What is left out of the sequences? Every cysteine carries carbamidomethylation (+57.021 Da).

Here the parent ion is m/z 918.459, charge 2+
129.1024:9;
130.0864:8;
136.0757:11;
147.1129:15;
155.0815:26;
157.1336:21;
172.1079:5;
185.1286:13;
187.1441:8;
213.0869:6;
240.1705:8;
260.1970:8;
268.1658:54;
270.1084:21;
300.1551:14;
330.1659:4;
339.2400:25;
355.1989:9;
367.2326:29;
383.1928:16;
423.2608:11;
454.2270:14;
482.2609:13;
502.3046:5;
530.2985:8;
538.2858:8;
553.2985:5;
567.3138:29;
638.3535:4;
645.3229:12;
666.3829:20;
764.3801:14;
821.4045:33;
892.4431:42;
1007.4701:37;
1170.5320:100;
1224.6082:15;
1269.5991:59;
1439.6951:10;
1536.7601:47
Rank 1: ALDPGLVYDAGPEDYIK
Reliability: firm
Also possible: nothing close
Modified residues: none
Molecular formula: C84H126N18O28
Calculated mass: 1834.8989 Da
Explained intensity: 87%
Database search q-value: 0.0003
Organism: Brachypodium distachyon
Observed mass: 1834.903 Da
Order not fixed by the main ion series: A1-L2, P12-E13
Peaks accounted for:
* 129.1024 = y1-H2O+
* 130.0864 = y1-NH3+
* 136.0757 = imm(Y)
* 147.1129 = y1+
* 155.0815 = PG internal
* 157.1336 = a2+
* 185.1286 = b2+
* 213.0869 = DP internal
* 260.1970 = y2+
* 268.1658 = PGL internal
* 270.1084 = DPG internal
* 300.1551 = b3+
* 367.2326 = PGLV internal
* 383.1928 = LDPG internal
* 423.2608 = y3+
* 454.2270 = b5+
* 530.2985 = PGLVY internal
* 538.2858 = y4+
* 567.3138 = b6+
* 645.3229 = PGLVYD internal
* 666.3829 = b7+
* 764.3801 = y6+
* 821.4045 = y7+
* 892.4431 = y8+
* 1007.4701 = y9+
* 1170.5320 = y10+
* 1269.5991 = y11+
* 1439.6951 = y13+
* 1536.7601 = y14+

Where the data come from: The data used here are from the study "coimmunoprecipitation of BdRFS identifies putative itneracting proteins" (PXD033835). The sample material stems from Brachypodium distachyon. Sample details: material: leaf; health: healthy; extract: co-immunoprecipitation eluate, in-gel trypsin digest. Proteins were subjected to digestion with trypsin. Acquired on Q Exactive HF. Processing: isotope clusters collapsed and converted to charge 1; other peaks left as measured.